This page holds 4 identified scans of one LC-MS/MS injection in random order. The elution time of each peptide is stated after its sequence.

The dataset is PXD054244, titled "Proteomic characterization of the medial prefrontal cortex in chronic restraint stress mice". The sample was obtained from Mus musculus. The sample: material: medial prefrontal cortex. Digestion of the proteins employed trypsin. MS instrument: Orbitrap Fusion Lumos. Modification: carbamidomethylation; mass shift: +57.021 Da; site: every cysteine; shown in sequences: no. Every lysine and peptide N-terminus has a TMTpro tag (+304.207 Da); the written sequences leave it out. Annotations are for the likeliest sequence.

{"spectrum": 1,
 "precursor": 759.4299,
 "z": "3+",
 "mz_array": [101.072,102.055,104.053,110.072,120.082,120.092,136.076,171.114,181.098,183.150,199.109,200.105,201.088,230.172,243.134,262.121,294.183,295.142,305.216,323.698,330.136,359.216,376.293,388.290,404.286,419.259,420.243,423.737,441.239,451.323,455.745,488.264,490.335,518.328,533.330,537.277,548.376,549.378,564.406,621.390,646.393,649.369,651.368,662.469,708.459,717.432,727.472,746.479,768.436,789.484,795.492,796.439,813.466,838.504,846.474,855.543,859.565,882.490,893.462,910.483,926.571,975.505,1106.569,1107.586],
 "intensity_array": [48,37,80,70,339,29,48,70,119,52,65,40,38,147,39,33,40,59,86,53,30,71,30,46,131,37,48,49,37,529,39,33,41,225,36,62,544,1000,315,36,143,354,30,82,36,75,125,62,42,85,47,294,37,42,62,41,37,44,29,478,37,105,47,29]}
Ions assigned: 451.323 y1, 564.406 y2, 727.472 y3, 926.571 y5, 404.286 b1, 518.328 b2, 649.369 b3, 796.439 b4, 910.483 b5, 838.504 y4-NH3, 893.462 b5-NH3, 376.293 a1, 490.335 a2, 882.490 a5, 171.114 internal PT-CO, 181.098 internal PT-H2O, 199.109 internal PT, 200.105 internal AQ, 201.088 internal EA, 243.134 internal LE, 262.121 internal FN, 441.239 internal PTLE, 101.072 imm Q, 102.055 imm E, 104.053 imm M, 120.082 imm F, 136.076 imm Y, 305.216 whole tag
Interpretation: VNMFNPTLEAQYIK, firm
Eluted at 50.5 min

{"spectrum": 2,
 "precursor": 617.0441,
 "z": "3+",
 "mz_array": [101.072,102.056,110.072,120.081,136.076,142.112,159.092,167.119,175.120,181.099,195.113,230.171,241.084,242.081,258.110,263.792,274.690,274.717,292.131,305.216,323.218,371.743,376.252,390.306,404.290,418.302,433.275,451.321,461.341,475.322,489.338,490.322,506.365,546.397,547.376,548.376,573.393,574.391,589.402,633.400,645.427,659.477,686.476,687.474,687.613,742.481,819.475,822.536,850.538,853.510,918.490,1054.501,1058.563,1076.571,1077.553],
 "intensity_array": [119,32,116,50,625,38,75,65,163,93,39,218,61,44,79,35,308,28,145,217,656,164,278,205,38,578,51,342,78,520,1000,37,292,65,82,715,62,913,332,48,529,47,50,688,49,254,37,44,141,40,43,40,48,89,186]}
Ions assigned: 451.321 y1, 548.376 y2, 274.690 y2^2, 645.427 y3, 323.218 y3^2, 742.481 y4, 371.743 y4^2, 376.252 b1, 475.322 b2, 574.391 b3, 687.474 b4, 850.538 b5, 853.510 y5-H2O, 546.397 a3, 659.477 a4, 167.119 internal PP-CO, 195.113 internal PP, 258.110 internal QE, 292.131 internal YQ, 101.072 imm Q, 102.056 imm E, 136.076 imm Y, 305.216 whole tag
Interpretation: AVVIYQEPPPK, firm
Eluted at 36.0 min

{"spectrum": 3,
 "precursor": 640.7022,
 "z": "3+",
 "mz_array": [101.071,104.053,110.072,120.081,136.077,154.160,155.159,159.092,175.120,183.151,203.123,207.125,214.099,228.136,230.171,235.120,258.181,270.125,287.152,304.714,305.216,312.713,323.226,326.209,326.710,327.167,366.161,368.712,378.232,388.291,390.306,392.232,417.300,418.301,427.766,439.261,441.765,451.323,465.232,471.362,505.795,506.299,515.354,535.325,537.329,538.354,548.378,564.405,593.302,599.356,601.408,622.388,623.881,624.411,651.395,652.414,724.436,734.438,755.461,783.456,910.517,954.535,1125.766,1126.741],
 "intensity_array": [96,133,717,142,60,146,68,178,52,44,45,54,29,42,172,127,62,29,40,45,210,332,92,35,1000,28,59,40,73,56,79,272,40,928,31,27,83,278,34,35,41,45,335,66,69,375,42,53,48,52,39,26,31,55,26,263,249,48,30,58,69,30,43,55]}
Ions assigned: 451.323 y1, 538.354 y2, 724.436 y3, 910.517 y4, 418.301 b1, 515.354 b2, 652.414 b3, 326.710 b3^2, 783.456 b4, 392.232 b4^2, 441.765 b5^2, 505.795 b6^2, 390.306 a1, 755.461 a4, 207.125 internal PH-CO, 228.136 internal VQ, 235.120 internal PH, 366.161 internal PHM, 465.232 internal PHMV, 101.071 imm Q, 104.053 imm M, 110.072 imm H, 159.092 imm W, 305.216 whole tag, 506.299 b6^2 13C
Interpretation: LPHMVQWWSK, firm
Eluted at 47.4 min

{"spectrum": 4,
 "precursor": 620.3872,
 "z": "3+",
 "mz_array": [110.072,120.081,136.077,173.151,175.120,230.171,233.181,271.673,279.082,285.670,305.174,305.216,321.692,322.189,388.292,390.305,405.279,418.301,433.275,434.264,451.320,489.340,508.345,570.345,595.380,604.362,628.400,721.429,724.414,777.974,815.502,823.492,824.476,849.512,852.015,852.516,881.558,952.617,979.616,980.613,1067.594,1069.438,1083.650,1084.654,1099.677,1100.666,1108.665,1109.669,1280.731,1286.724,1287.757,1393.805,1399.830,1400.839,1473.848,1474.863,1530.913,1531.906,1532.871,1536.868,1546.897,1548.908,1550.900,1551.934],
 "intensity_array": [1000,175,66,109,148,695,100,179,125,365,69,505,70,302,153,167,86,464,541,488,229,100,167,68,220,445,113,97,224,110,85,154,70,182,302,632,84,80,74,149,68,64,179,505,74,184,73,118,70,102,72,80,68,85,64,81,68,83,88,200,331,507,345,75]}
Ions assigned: 451.320 y1, 508.345 y2, 595.380 y3, 724.414 y4, 823.492 y5, 628.400 y6^2, 721.429 y8^2, 418.301 b1, 489.340 b2, 604.362 b3, 390.305 a1, 305.216 whole tag
Interpretation: IADKVESGK, firm
Eluted at 30.3 min